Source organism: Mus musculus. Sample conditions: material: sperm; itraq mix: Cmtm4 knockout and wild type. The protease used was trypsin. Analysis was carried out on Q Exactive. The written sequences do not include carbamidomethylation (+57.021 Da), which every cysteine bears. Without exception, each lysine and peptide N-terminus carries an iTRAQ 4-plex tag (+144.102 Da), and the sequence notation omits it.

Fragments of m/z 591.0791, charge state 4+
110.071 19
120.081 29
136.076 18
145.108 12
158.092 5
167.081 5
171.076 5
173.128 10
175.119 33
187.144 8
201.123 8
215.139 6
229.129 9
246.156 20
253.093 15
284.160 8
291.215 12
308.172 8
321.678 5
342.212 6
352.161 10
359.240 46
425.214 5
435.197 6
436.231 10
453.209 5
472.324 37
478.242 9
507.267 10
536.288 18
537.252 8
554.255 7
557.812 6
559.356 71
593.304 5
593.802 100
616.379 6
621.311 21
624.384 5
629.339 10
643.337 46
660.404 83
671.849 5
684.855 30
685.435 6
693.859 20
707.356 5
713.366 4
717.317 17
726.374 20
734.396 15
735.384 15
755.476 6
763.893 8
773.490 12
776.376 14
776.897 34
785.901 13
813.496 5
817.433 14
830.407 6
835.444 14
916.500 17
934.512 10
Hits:
#1 YQAGGLTVHDVTTTLTSLLAR 99%
Modified residues: only the fixed ones; Theoretical neutral mass: 2360.2822 Da; Share of listed intensity explained: 76%; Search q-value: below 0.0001; Order taken from the database: none
Annotated peaks: b_10++ = 593.80 | y_6+ = 660.40 | y_5+ = 559.36 | b_11++ = 643.34 | y_3+ = 359.24 | y_4+ = 472.32 | y_1+ = 175.12 | b_12-H2O++ = 684.86 | b_5+ = 621.31 | y_2+ = 246.16 | b_12++ = 693.86 | imm H = 110.07 | imm Y = 136.08 | b_9++ = 536.29 | b_8-H2O+ = 916.50 | b_6+ = 734.40 | int HD = 253.09 | b_13-H2O++ = 735.38 | b_7+ = 835.44 | b_7-H2O+ = 817.43 | b_14-H2O++ = 785.90 | cleaved tag = 145.11 | y_7+ = 773.49 | b_2+ = 436.23 | int TV-CO = 173.13 | b_8+ = 934.51 | b_3+ = 507.27 | int VHD = 352.16 | y_2-NH3+ = 229.13 | int TV = 201.12 | b_1+ = 308.17 | int LT-CO = 187.14 | y_3-NH3+ = 342.21 | y_7-H2O+ = 755.48 | int LT = 215.14 | y_1-NH3+ = 158.09 | int TVHD = 453.21